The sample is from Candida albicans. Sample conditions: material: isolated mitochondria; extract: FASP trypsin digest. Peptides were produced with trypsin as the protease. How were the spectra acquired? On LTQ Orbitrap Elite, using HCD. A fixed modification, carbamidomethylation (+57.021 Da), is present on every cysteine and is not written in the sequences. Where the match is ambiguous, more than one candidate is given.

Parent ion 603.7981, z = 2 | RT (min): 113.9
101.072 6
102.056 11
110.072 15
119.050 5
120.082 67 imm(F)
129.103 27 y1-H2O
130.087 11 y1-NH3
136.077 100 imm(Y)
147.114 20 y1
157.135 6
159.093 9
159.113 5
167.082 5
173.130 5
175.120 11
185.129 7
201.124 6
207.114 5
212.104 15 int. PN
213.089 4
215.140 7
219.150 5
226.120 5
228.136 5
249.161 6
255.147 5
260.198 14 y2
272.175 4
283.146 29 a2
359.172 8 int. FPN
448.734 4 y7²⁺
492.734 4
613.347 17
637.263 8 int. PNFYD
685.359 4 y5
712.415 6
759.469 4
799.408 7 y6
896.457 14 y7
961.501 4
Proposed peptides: {"YFPNFYDLK": 0.99}
Formula: C61H79N11O15
Explained intensity: 66%
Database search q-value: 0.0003
Neutral mass: 1205.582 Da